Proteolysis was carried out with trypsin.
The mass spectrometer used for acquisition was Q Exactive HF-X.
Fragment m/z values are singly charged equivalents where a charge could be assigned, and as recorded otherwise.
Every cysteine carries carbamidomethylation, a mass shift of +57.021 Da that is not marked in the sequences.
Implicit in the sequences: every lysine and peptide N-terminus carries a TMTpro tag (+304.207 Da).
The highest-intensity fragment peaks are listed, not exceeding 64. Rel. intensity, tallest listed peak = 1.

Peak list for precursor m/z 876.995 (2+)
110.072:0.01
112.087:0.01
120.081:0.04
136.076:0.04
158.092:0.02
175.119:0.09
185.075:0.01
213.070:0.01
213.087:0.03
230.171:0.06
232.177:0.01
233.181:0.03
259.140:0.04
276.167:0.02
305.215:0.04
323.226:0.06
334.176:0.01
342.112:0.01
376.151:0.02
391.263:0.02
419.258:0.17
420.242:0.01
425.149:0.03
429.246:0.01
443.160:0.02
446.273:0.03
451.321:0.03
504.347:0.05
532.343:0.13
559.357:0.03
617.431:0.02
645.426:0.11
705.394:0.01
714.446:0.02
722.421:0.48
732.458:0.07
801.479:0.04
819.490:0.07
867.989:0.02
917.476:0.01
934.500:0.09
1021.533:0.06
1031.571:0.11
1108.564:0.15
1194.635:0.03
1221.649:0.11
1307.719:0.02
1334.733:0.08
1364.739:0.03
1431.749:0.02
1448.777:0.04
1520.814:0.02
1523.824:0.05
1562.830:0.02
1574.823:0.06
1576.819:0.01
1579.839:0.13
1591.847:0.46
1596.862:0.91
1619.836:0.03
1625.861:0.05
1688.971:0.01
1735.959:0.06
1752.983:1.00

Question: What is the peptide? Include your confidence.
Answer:
#1 NLLSSPDYLGITR: firm, 99%

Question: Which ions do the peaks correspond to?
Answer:
112.087  Imm-R-NH3
136.076  Imm-Y
158.092  y1-NH3
175.119  y1
259.140  y2-NH3
276.167  y2
305.215  whole tag
334.176  internal YLG
376.151  internal PDY
391.263  a1
419.258  b1
429.246  y4-NH3
446.273  y4
504.347  a2
532.343  b2
559.357  y5
617.431  a3
645.426  b3
705.394  y6-NH3
714.446  b4-H2O
722.421  y6
732.458  b4
801.479  b5-H2O
819.490  b5
867.989  prec-H2O^2
917.476  y8-NH3
934.500  y8
1021.533  y9
1031.571  b7
1108.564  y10
1194.635  b8
1221.649  y11
1307.719  b9
1334.733  y12
1364.739  b10
1752.983  prec

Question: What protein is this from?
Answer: Laminin subunit alpha-2 (LAMA2, A0A9F5ICV6), residues 1967 to 1979.

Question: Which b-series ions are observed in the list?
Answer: b1, b2, b3, b4, b5, b7, b8, b9 and b10.

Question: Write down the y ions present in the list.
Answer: y1, y2, y4, y5, y6, y8, y9, y10, y11 and y12.

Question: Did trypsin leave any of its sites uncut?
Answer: No.